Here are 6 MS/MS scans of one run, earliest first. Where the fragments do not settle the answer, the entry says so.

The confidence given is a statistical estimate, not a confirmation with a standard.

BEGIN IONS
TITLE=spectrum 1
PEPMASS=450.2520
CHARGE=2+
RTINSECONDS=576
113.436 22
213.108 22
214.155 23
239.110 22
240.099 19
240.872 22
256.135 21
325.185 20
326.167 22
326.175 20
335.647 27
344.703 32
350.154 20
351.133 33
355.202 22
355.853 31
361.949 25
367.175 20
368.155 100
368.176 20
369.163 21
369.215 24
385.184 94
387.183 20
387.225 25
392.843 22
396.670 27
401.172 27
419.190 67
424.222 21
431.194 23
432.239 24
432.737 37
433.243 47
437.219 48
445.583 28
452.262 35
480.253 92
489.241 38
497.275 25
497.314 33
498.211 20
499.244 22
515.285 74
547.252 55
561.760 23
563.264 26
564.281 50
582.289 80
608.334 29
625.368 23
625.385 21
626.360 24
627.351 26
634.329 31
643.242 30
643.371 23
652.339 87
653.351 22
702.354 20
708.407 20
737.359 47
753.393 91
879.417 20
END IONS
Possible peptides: not identified

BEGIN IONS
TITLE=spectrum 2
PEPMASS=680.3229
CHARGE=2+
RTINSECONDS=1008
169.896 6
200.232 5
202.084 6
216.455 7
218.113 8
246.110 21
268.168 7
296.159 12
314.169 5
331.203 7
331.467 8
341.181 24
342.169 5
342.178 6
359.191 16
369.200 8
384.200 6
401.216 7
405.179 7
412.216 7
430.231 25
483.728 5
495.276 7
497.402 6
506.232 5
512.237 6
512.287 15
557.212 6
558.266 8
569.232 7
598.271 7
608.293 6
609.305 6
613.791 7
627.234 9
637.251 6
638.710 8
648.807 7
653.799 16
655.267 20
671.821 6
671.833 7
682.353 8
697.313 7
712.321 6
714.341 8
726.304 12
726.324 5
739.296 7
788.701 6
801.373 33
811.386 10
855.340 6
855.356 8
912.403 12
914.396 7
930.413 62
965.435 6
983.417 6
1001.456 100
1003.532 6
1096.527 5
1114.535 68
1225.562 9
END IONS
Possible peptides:
  [+57.0215]-STLAESSDHVEK	0.80
Assignments:
- 512.287: y4
- 714.341: y6
- 801.373: y7
- 930.413: y8
- 1001.456: y9
- 1114.535: y10
- 608.293: y11 2+
- 246.110: b2
- 359.191: b3
- 430.231: b4
- 609.305: y5-H2O
- 697.313: y6-NH3
- 912.403: y8-H2O
- 1096.527: y10-H2O
- 341.181: b3-H2O
- 412.216: b4-H2O
- 598.271: b11-H2O 2+
- 218.113: a2
- 331.203: a3
- 671.821: prec-NH3 2+
- 296.159: int. LAE-H2O
- 314.169: int. LAE

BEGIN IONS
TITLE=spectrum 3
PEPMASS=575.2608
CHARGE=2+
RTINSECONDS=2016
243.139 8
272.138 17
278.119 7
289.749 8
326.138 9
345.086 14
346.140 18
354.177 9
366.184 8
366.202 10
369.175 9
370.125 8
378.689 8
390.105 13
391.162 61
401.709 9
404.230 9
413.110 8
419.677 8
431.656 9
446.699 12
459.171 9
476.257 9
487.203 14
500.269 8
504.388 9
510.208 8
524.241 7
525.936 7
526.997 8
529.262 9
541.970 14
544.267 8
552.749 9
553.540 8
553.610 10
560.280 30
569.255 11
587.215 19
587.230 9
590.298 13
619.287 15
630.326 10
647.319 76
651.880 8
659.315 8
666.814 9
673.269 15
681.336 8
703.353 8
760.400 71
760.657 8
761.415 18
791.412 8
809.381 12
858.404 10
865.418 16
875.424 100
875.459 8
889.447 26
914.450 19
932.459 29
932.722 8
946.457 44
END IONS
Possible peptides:
  [+57.0215]-C[+57.0215]GDLEEELK	0.40
Assignments:
- 647.319: y5
- 760.400: y6
- 875.424: y7
- 932.459: y8
- 390.105: b3
- 500.269: y4-H2O
- 858.404: y7-NH3
- 914.450: y8-H2O
- 487.203: int. DLEE

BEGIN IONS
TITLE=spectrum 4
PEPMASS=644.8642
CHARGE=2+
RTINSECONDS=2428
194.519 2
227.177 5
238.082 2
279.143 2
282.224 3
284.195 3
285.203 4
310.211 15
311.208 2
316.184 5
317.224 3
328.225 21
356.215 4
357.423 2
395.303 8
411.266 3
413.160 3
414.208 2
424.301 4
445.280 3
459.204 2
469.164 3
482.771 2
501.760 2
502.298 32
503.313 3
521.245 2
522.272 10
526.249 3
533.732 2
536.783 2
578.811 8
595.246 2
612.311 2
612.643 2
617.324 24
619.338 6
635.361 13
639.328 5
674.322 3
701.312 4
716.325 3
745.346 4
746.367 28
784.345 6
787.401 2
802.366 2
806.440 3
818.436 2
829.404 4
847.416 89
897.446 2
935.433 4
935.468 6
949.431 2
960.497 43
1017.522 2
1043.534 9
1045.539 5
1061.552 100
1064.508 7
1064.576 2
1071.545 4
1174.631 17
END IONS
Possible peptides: no peptide assigned

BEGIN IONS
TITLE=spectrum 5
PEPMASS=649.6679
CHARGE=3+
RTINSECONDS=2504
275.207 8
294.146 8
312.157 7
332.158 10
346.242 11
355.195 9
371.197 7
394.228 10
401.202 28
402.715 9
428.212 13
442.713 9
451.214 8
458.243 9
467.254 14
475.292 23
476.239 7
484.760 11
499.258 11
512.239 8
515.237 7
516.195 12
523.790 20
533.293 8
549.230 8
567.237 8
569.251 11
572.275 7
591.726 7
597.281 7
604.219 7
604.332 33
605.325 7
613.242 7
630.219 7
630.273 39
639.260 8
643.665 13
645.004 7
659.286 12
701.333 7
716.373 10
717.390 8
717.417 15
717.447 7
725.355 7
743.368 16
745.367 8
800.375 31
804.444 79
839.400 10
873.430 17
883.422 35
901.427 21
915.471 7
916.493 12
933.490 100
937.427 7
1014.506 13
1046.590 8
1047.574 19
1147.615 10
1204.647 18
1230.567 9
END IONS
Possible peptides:
  [+57.0215]-KVDDDLGTIESLEEAKK	0.65
Assignments:
- 275.207: y2
- 346.242: y3
- 475.292: y4
- 604.332: y5
- 717.417: y6
- 804.444: y7
- 933.490: y8
- 467.254: y8 2+
- 1046.590: y9
- 523.790: y9 2+
- 1147.615: y10
- 1204.647: y11
- 515.237: b4
- 630.273: b5
- 743.368: b6
- 800.375: b7
- 901.427: b8
- 451.214: b8 2+
- 1014.506: b9
- 572.275: b10 2+
- 1230.567: b11
- 915.471: y8-H2O
- 458.243: y8-H2O 2+
- 613.242: b5-NH3
- 725.355: b6-H2O
- 883.422: b8-H2O
- 873.430: a8
- 643.665: prec-H2O 3+
- 401.202: int. GTIE

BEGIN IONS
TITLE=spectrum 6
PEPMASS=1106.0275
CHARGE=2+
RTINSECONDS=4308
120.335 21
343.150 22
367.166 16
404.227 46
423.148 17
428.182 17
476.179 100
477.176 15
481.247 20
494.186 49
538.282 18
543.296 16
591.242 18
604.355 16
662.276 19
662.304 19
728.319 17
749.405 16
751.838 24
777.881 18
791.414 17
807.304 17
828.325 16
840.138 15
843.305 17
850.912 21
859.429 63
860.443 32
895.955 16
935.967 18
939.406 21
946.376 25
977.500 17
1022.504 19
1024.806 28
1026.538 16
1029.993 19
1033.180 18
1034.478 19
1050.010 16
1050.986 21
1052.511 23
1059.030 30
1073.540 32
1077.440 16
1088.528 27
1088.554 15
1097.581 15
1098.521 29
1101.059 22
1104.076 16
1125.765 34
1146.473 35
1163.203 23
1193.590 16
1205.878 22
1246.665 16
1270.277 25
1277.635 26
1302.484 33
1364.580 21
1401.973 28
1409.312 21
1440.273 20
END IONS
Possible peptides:
  [+57.0215]-YDSAPATDGSGTALGWTVAWK	0.40
Assignments:
- 404.227: y3
- 604.355: y5
- 859.429: y17 2+
- 423.148: b3
- 494.186: b4
- 591.242: b5
- 662.276: b6
- 1364.580: b14
- 850.912: y17-NH3 2+
- 476.179: b4-H2O

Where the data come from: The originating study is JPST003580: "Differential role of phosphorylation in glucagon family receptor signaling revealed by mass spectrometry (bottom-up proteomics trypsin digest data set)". Sample species: Homo sapiens. Experimental condition: strain: FreeStyle 293-F; material: cells; treatment: vehicle (DMSO); time: 10 min. Protein digestion was performed with trypsin.